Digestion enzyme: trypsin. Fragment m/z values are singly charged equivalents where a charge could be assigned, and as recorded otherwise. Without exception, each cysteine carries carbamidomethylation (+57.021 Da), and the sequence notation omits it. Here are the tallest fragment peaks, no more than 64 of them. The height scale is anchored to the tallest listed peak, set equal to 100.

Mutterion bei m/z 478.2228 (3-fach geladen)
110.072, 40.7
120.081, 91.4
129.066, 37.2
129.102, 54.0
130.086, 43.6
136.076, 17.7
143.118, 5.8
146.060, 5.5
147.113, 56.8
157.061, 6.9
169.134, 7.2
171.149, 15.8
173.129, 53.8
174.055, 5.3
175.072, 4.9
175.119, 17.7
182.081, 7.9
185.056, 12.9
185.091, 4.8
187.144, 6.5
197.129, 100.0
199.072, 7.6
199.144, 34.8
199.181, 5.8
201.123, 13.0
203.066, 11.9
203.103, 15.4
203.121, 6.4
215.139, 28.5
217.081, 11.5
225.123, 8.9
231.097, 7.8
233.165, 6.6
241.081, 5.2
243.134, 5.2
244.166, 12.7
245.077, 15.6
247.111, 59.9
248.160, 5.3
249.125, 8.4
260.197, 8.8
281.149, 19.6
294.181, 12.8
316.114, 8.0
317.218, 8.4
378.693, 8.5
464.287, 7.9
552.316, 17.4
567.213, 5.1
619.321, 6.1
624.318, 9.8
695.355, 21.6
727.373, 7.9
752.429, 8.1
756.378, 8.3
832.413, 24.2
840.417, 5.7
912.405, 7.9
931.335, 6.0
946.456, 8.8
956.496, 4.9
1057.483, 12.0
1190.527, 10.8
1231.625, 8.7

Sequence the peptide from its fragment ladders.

The precursor m/z of 478.2228 at charge 3+ translates to a neutral mass of 1431.647 Da.

Reading from the C-terminal end, the y series starts at water plus a proton (19.018):
y1 147.113: +128.095 = K
y2 260.197: +113.084 = L/I
y3 317.218: +57.021 = G
y4 464.287: +147.069 = F
y5 624.318: +160.031 = C(+57.02)
y6 695.355: +71.037 = A
y7 832.413: +137.058 = H
y8 946.456: +114.043 = N
y10 1190.527: +244.071 = a gap that could be D + E, or M(+15.99) + P
Remaining mass between the last y ion and MH+: 242.13 = a gap that could be E + L/I, or K + N

From these steps alone: [242.13][244.071]NHACFGLK. I and L are not distinguished.

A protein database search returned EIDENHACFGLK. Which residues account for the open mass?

The gap of 242.13 is EI, calculated 242.127.
The gap of 244.071 is DE, calculated 244.070.
The whole peptide comes to 1431.645 Da, against 1431.647 measured.

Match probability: 99%
Matched peaks:
- F immonium, 120.08
- y1, 147.11
- y1-H2O, 129.10
- y1-NH3, 130.09
- H immonium, 110.07
- a2, 215.14
- y7, 832.41
- y6, 695.36
- y9-H2O, 1057.48
- y10, 1190.53
- y5, 624.32
- b2-H2O, 225.12
- y8, 946.46
- y2, 260.20
- y3, 317.22
- y4, 464.29
- b2, 243.13